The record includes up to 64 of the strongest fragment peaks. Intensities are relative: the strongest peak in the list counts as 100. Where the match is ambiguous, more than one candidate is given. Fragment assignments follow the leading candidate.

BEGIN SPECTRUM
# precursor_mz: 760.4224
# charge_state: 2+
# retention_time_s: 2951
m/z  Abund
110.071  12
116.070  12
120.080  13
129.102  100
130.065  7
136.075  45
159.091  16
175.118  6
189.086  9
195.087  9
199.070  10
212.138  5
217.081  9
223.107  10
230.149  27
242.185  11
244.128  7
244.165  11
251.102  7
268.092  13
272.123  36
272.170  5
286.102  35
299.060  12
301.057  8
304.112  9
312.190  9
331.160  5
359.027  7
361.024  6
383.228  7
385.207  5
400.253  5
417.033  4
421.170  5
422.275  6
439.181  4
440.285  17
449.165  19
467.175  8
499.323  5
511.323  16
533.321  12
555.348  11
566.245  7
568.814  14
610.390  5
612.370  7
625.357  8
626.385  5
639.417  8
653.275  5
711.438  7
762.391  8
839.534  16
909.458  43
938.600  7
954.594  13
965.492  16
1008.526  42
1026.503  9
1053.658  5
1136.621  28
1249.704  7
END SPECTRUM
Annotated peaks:
- y1, 116.070
- immonium Y, 136.075
- a2, 189.086
- b2-18, 199.070
- b2, 217.081
- y2, 244.165
- b3-18, 286.102
- b3, 304.112
- internal PLT, 312.190
- internal APLT, 383.228
- internal SLKA, 400.253
- a4, 439.181
- y4-18, 440.285
- b4-18, 449.165
- b4, 467.175
- y5, 555.348
- b5, 566.245
- y6, 626.385
- b6, 653.275
- y9, 954.594
- b9, 965.492
- y10, 1053.658
Ranking:
1. DTSYVSLKAPLTKP, probability 99%
Modified residues: none | Molecular formula: C69H114N16O22 | Mass error: +0.6 ppm | Share of listed intensity explained: 32% | Cleavages seen: 9 of 13 | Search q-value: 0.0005

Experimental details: Taxon: Homo sapiens. HLA ligandomics of clear cell renal cell carcinoma tumors, paired non-tumor kidney tissue and benign tissues was used to find tumor-exclusive HLA-presented peptides. These were intersected with ccRCC-enriched pathway genes from transcriptomics to propose immunotherapy targets. Recorded for this sample: material: tumor tissue; clinical group: clear cell renal cell carcinoma; extract: HLA class II peptides (Tü39 and L243 immunoprecipitation). The samples were not digested with a protease. Instrument and fragmentation method: LTQ Orbitrap, HCD.